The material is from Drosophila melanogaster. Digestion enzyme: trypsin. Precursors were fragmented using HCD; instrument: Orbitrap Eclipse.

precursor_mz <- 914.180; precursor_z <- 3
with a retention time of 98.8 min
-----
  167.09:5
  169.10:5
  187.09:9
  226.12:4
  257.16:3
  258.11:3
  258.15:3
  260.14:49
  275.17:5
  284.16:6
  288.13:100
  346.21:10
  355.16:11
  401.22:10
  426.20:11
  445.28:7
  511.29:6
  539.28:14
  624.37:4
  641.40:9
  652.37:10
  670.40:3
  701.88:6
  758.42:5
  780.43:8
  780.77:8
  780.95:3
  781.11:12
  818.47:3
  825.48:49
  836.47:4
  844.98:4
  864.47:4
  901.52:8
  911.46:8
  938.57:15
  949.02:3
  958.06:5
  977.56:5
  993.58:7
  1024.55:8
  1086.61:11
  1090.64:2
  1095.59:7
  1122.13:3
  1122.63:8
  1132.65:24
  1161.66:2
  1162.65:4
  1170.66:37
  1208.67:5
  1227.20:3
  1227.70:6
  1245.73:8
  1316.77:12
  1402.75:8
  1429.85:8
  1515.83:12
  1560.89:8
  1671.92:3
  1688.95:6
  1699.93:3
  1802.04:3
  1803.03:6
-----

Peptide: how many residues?
Residues: 25.

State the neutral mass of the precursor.
In daltons, 2739.518, from (m/z − 1.00728) × 3.

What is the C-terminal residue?
That is lysine (K).

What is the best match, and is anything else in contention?
TWLPAGEALLQMIAIH[Carbamidomethyl]LPSPVVAQK [0.90]

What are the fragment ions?
  275.17 y2 +QK
  346.21 y3 +A
  445.28 y4 +V
  641.40 y6 +PV
  825.48 y8 +PS
  938.57 y9 +L
  1132.65 y10 +H[Carbamidomethyl]
  1245.73 y11 +I
  1316.77 y12 +A
  1429.85 y13 +I
  1560.89 y14 +M
  780.95 y14^2+
  1688.95 y15 +Q
  844.98 y15^2+
  1802.04 y16 +L
  901.52 y16^2+
  958.06 y17^2+ +L
  993.58 y18^2+ +A
  1086.61 y20^2+ +GE
  1122.13 y21^2+ +A
  1170.66 y22^2+ +P
  780.77 y22^3+
  1227.20 y23^2+ +L
  818.47 y23^3+
  288.13 b2 +TW
  401.22 b3 +L
  257.16 y2-H2O
  258.15 y2-NH3
  624.37 y6-NH3
  1671.92 y15-NH3
  836.47 y15-NH3^2+
  260.14 a2
  169.10 internal PA
  226.12 internal PAG
  258.11 internal AGE
  284.16 internal SPV
  355.16 internal PAGE
  426.20 internal PAGEA
  539.28 internal PAGEAL
  781.11 y22^3+ isotope
  1122.63 y21^2+ isotope
  1227.70 y23^2+ isotope
  1803.03 y16 isotope